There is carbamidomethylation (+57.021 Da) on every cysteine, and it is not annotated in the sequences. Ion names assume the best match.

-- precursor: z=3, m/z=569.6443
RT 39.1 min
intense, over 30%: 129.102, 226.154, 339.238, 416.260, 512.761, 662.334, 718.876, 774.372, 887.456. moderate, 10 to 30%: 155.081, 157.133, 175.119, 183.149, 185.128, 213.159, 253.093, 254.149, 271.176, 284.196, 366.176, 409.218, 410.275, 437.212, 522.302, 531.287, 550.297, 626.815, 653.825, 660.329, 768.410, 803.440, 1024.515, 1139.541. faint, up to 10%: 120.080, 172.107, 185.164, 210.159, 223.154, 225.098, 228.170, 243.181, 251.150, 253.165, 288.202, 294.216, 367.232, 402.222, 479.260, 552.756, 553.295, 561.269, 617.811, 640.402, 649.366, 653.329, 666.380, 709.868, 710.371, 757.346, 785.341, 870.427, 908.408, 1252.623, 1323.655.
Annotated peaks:
157.133: internal LA-CO
172.107: b1
175.119: y1
185.128: internal LA
185.164: internal VL-CO
213.159: internal VL
223.154: internal HL-CO
225.098: internal DH-CO
243.181: a2
251.150: internal HL
253.093: internal DH
253.165: b2-H2O
254.149: b2-NH3
271.176: b2
284.196: internal VLA
288.202: y2
366.176: internal IDH
367.232: b3-NH3
402.222: b7-NH3^2
416.260: y3
437.212: internal AIDH
479.260: internal IDHL
512.761: y8^2
531.287: y4
561.269: y9-H2O^2
617.811: y10-H2O^2
626.815: y10^2
653.329: y11-H2O^2
653.825: y11-NH3^2
660.329: y5
662.334: y11^2
666.380: b6-NH3
709.868: y12-H2O^2
710.371: y12-H2O^2 isotope
718.876: y12^2
757.346: y6-NH3
768.410: y13^2
774.372: y6
803.440: b7-NH3
870.427: y7-NH3
887.456: y7
1024.515: y8
1139.541: y9
1252.623: y10
1323.655: y11
Assignment: [Carbamyl]-KVLAIDHLNEDQLR (prob. 0.99)
Modifications: carbamylation on the N-terminus | Molecular formula: C73H123N23O24 | Precursor mass error: -0.0 ppm | Share of listed intensity explained: 69% | Measured neutral mass: 1705.911 Da

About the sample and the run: The sample was sourced from Homo sapiens. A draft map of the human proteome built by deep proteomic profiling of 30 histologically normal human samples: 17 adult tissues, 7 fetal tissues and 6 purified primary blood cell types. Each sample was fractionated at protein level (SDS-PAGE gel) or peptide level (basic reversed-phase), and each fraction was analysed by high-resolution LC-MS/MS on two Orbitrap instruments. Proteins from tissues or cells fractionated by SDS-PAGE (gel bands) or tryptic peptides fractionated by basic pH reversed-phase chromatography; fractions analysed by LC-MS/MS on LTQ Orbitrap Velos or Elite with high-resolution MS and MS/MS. Experimental condition: clinical group: histologically normal; time: fetal; material: heart; extract: basic reversed-phase peptide fractionation; method: basic reversed-phase fractionation, LTQ Orbitrap Elite; fraction: 16. Proteins were proteolysed with trypsin. Fragmentation | HCD.